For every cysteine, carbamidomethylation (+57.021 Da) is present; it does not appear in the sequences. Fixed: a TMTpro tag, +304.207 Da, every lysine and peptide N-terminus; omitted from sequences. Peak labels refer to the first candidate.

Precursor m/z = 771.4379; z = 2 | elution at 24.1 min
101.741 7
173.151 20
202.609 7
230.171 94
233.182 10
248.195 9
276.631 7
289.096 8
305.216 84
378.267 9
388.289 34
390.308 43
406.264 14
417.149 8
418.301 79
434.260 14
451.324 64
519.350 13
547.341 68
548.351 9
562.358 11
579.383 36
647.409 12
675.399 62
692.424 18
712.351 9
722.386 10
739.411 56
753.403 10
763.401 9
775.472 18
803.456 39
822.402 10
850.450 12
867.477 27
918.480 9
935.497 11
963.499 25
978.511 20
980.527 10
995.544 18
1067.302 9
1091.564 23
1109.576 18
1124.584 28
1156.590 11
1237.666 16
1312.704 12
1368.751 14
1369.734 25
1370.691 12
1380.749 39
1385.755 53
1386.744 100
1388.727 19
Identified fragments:
int. QC: 289.096
cleaved tag: 305.216
a1: 390.308
b1: 418.301
y1: 451.324
a2: 519.350
b2: 547.341
y2-NH3: 562.358
y2: 579.383
a3: 647.409
b3: 675.399
y3-NH3: 722.386
y3: 739.411
a4: 775.472
b4: 803.456
y4-NH3: 850.450
y4: 867.477
a5: 935.497
b5: 963.499
y5-NH3: 978.511
y5: 995.544
b6: 1091.564
y6: 1124.584
Proposed peptides:
1. LEQQCQK 0.99
PTMs: only the fixed ones | Chemical formula: C53[13C]14H114N14[15N]4O20S | Calculated monoisotopic mass: 1540.8529 Da | Mass error: +5.4 ppm | Protein match: Exocyst complex component 5 (Exoc5, Q3TPX4) | Residues: 67-73 | Protein's organism: Mus musculus

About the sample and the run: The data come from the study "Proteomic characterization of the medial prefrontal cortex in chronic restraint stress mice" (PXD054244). Source organism: Mus musculus. Chronic restraint stress was used to model depression in mice, and proteins of the medial prefrontal cortex were compared between stressed and control mice by TMT-labelled quantitative proteomics. Differential proteins were analysed for functional enrichment, pointing to synaptic function, autophagy and Wnt2b/beta-catenin signalling. Medial prefrontal cortex lysed in SDS buffer with protease inhibitors, reduced with DTT, alkylated with iodoacetamide, acetone precipitated, digested, TMT labelled; LC-MS/MS on Orbitrap Fusion Lumos. Conditions of this sample: material: medial prefrontal cortex. The enzyme used for digestion was trypsin. MS used: Orbitrap Fusion Lumos.